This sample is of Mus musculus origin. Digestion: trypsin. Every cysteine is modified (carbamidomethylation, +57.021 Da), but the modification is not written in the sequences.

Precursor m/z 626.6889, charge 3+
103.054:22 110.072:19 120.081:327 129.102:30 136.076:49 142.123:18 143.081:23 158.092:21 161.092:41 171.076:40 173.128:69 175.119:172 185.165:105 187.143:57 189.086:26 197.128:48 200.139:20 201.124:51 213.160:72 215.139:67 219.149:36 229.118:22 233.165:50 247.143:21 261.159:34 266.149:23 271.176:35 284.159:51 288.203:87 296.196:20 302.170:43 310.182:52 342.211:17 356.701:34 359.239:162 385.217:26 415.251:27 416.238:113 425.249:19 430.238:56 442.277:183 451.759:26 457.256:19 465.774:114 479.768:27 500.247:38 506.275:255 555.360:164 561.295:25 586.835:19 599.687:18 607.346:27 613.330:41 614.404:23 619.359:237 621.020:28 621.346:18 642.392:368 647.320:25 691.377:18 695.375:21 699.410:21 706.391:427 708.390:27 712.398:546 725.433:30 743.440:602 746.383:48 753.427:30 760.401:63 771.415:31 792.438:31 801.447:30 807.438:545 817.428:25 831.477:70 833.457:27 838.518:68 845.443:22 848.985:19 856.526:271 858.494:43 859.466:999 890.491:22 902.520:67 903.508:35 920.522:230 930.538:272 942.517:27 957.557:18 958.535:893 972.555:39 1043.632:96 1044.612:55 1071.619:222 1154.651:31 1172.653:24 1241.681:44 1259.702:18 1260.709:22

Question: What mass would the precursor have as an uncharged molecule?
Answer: The expression (m/z − 1.00728) × 3 evaluates to 1877.045 Da.

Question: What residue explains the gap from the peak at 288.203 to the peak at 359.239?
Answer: The separation is 71.036, consistent with alanine (A) at residue mass 71.037.

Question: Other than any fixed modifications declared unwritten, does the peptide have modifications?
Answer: Yes, namely oxidation on M13.

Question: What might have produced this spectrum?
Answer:
1. VLDRLDFVLTSLM[+15.9949]ALR (confidence 0.99)

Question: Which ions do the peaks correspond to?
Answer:
- 120.081: immonium F
- 158.092: y1-NH3
- 161.092: internal TS-CO
- 171.076: internal TS-H2O
- 173.128: internal SL-CO
- 175.119: y1
- 185.165: a2
- 187.143: internal LT-CO
- 189.086: internal TS
- 197.128: internal LT-H2O
- 201.124: internal SL
- 213.160: b2
- 215.139: internal LT
- 219.149: internal FV-CO
- 229.118: internal LD
- 247.143: internal FV
- 271.176: y2-NH3
- 284.159: internal LTS-H2O
- 288.203: y2
- 302.170: internal LTS
- 310.182: y5^2
- 342.211: y3-NH3
- 356.701: b6^2
- 359.239: y3
- 385.217: internal LDR
- 415.251: internal LTSL
- 430.238: b7^2
- 442.277: y4-CH4SO
- 451.759: y8-H2O^2
- 479.768: b8^2
- 500.247: internal DRLD
- 506.275: y4
- 555.360: y5-CH4SO
- 586.835: b10^2
- 619.359: y5
- 621.346: b11-H2O^2
- 642.392: y6-CH4SO
- 695.375: b6-NH3
- 706.391: y6
- 712.398: b6
- 743.440: y7-CH4SO
- 801.447: y14-CH4SO^2
- 807.438: y7
- 831.477: a7
- 833.457: y14^2
- 856.526: y8-CH4SO
- 859.466: b7
- 902.520: y8-H2O
- 920.522: y8
- 930.538: a8
- 958.535: b8
- 1071.619: b9
- 1154.651: b10-H2O
- 1241.681: b11-H2O
- 1259.702: b11
- 1260.709: b11 iso1

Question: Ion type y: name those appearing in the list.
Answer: y1, y2, y3, y4, y5, y6, y7, y8 and y14.

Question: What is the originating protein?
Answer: Regulator of microtubule dynamics protein 3 (Rmdn3, Q3UJU9), residues 90 to 105.

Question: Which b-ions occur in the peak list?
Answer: b2, b6, b7, b8, b9, b10 and b11.

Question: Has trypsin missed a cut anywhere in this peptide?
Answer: Yes: after R4 (1 in all).